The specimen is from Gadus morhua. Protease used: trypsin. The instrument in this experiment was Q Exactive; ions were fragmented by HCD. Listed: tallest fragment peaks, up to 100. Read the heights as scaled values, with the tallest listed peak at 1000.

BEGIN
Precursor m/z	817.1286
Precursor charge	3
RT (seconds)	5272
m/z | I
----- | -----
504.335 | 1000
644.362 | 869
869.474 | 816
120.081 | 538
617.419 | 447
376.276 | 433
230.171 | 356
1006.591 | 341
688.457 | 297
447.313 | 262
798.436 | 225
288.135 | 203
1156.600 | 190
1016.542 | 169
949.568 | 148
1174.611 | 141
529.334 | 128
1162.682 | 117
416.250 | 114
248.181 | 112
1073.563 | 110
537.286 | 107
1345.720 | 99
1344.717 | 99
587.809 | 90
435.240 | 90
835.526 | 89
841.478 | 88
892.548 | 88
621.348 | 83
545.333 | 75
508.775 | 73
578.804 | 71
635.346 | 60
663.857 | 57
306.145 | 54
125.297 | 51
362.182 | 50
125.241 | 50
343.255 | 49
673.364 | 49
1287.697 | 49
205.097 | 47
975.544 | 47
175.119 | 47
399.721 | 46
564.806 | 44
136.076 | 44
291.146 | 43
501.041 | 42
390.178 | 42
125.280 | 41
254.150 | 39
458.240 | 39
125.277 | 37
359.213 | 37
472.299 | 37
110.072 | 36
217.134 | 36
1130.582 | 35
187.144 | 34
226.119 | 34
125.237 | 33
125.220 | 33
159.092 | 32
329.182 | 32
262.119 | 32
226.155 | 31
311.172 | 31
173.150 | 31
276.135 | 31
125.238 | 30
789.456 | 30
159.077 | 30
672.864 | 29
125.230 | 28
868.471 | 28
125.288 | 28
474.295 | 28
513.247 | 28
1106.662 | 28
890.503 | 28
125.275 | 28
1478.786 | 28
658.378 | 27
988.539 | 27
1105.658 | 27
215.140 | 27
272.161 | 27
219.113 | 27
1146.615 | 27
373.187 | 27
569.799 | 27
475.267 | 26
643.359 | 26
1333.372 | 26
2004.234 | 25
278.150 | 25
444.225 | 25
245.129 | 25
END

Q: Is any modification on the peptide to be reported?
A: Yes. Reportable: a TMT 6/10/11-plex tag on the N-terminus and a TMT 6/10/11-plex tag on K21.

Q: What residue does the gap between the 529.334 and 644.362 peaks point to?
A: A difference of 115.028 is observed; it matches aspartate (D), residue mass 115.027.

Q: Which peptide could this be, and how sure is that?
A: (tmt)-WLDPGAFGTLGVGGGFALGAK(tmt)
Estimated confidence: 0.99

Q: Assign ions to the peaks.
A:
y(1): 376.276
y(2): 447.313
y(3): 504.335
y(4): 617.419
y(5): 688.457
y(6): 835.526
y(7): 892.548
y(8): 949.568
y(9): 1006.591
y(10): 1105.658
y(11): 1162.682
b(1): 416.250
b(2): 529.334
b(3): 644.362
b(5): 798.436
b(6): 869.474
b(7): 1016.542
b(8): 1073.563
b(9): 1174.611
b(10): 1287.697
b(11): 1344.717
b(9)-H2O: 1156.600
a(6): 841.478
a(9): 1146.615
int GT: 159.077
int TL-CO: 187.144
int FG: 205.097
int TL: 215.140
int AF: 219.113
int PGA: 226.119
int GTL-H2O: 254.150
int GGF: 262.119
int GTL: 272.161
int GAF: 276.135
int FGT-H2O: 288.135
int FGT: 306.145
int GTLG: 329.182
int PGAF: 373.187
imm F: 120.081
imm W: 159.092
intact tag: 230.171
y(10) 13C: 1106.662
b(11) 13C: 1345.720

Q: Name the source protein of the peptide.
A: 2-hydroxyacyl-CoA lyase 2 (ilvbl, A0A8C5AYS9), residues 476 to 496.